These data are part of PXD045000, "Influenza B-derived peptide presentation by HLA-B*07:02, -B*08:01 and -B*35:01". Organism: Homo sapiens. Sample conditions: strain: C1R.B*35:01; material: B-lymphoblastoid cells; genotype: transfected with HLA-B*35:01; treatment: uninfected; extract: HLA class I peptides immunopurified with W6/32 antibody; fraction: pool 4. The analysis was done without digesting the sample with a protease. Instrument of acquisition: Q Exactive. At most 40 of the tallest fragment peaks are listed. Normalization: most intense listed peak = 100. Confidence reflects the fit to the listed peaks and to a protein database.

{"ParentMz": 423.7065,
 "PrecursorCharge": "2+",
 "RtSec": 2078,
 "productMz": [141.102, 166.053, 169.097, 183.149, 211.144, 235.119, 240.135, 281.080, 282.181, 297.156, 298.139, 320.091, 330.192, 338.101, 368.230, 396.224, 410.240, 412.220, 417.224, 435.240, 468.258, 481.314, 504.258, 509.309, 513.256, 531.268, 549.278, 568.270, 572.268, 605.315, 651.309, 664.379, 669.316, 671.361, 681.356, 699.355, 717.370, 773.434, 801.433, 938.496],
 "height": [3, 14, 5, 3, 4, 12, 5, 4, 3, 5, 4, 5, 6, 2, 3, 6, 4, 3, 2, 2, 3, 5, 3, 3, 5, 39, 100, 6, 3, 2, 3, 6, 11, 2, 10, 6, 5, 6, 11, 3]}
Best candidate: LPAAGVGDM(ox)
Chance of being right: 99%
PTMs: oxidation on M9
Chemical formula: C35H59N9O13S
Explained intensity: 22%
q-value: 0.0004
Protein's organism: Homo sapiens
Measured neutral mass: 845.398 Da
Peaks accounted for:
166.05 y1
669.32 y8-64
681.36 b8
320.09 y3-18
481.31 a6
281.08 y2
211.14 b2
410.24 b5
183.15 a2
509.31 b6
282.18 b3
572.27 y7-64
338.10 y3